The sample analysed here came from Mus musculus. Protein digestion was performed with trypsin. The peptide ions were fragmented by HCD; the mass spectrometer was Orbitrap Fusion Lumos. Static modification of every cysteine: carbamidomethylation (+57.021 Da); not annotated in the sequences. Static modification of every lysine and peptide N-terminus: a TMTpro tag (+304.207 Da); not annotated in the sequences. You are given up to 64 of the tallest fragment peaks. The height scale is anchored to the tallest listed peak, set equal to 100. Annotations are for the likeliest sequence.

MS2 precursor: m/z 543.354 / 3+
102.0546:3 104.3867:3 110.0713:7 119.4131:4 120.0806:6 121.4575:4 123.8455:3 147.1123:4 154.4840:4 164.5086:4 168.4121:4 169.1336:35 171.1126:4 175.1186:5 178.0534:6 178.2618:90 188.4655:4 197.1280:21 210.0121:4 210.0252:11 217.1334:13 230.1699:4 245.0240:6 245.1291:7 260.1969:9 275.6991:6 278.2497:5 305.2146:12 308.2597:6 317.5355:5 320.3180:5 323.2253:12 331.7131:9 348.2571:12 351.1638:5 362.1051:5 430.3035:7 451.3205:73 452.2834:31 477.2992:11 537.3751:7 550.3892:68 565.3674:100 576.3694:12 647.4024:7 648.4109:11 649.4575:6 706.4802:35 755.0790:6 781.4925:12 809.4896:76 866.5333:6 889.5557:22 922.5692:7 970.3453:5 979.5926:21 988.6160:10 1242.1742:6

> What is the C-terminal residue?
The residue is lysine (K).

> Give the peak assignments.
451.3205 y_1 | 550.3892 y_2 | 275.6991 y_2(2+) | 649.4575 y_3 | 706.4802 y_4 | 452.2834 b_1 | 565.3674 b_2 | 809.4896 b_4 | 922.5692 b_5 | 979.5926 b_6 | 537.3751 a_2 | 781.4925 a_4 | 171.1126 internal-IG | 217.1334 internal-PF-CO | 245.1291 internal-PF | 120.0806 imm F | 305.2146 whole tag

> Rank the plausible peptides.
FIPFIGVVK [confident, 99%]

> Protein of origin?
Phosphofurin acidic cluster sorting protein 1 (Pacs1, Q8K212), residues 743 to 751.

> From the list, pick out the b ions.
b1, b2, b4, b5 and b6.